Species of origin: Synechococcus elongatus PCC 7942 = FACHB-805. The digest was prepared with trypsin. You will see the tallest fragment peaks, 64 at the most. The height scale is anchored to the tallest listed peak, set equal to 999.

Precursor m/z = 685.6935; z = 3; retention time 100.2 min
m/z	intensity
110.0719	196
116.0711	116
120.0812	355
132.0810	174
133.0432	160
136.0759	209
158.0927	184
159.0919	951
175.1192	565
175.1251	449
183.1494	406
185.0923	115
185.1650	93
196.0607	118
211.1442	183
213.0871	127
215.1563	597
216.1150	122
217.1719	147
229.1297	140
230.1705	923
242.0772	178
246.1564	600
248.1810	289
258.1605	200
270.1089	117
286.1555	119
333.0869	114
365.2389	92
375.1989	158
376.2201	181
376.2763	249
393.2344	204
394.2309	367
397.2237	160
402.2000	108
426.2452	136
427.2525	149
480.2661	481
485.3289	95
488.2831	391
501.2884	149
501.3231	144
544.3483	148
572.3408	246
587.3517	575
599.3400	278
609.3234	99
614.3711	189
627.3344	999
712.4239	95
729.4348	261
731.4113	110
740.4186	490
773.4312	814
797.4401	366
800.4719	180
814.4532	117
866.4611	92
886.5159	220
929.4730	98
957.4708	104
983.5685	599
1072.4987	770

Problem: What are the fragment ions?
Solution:
- Imm-F, 120.0812
- Imm-C(cam), 133.0432
- Imm-Y, 136.0759
- y1-NH3, 158.0927
- Imm-W, 159.0919
- y1, 175.1192
- int. PL-CO, 183.1494
- int. DP-CO, 185.0923
- int. PL, 211.1442
- int. DP, 213.0871
- y2-NH3, 229.1297
- intact tag, 230.1705
- y2, 246.1564
- int. WV-CO, 258.1605
- int. WV, 286.1555
- int. GC[Carbamidomethyl]D, 333.0869
- a1, 365.2389
- y3, 375.1989
- b1, 393.2344
- int. PLW, 397.2237
- b2, 480.2661
- y4, 488.2831
- y5, 587.3517
- a3, 599.3400
- b3-H2O, 609.3234
- b3, 627.3344
- a4, 712.4239
- b4, 740.4186
- y6, 773.4312
- b5, 797.4401
- y7, 886.5159
- a6, 929.4730
- b6, 957.4708
- y8, 983.5685
- b7, 1072.4987

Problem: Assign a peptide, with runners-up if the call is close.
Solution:
1) [TMT6plex]-YSFLGC[Carbamidomethyl]DPLWVLEAR | 0.99

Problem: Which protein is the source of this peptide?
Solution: Anthranilate synthase component 1 (Synpcc7942_1003, Q31PI6), residues 61 to 75; number of other genes with the same peptide: 1.

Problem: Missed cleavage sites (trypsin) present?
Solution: None.

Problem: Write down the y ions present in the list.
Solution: y1, y2, y3, y4, y5, y6, y7 and y8.